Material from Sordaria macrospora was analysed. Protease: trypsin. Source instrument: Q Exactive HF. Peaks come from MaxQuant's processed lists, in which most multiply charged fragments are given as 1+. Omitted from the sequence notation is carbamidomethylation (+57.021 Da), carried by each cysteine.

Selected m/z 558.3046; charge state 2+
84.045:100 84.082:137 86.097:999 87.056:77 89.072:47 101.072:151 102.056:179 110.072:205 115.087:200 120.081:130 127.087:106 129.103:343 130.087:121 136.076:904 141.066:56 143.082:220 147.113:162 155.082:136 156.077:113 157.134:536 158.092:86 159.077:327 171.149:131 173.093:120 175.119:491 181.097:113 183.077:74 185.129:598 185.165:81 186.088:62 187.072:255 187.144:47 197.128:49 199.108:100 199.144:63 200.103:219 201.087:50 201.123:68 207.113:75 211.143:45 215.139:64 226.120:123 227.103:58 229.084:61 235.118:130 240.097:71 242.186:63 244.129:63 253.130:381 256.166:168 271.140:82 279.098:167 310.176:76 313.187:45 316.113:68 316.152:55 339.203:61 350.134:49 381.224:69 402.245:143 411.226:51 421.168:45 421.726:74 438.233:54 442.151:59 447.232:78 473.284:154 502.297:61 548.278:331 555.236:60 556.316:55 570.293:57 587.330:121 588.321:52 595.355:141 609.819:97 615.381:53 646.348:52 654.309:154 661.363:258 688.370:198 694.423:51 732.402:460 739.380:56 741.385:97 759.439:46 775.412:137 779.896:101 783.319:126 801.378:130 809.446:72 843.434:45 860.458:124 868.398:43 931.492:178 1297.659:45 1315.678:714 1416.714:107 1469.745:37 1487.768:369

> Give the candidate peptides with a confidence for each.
{"ALAQAITNTGR": 0.90}

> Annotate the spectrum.
immonium Q-NH3 = 84.045; immonium L/I = 86.097; immonium N = 87.056; immonium Q = 101.072; a2 = 157.134; y1-NH3 = 158.092; y1 = 175.119; b2 = 185.129; b3 = 256.166; int AQA = 271.140; int LAQ = 313.187; y8-H2O++ = 421.726; b5-NH3 = 438.233; y4 = 447.232; y5 = 548.278; y6 = 661.363; y7 = 732.402; y8-NH3 = 843.434; y8 = 860.458; y9 = 931.492

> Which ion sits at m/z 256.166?
What appears at m/z 256.166 is b3, namely the first 3 residues (ALA), charge 1+.

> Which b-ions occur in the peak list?
b2 and b3.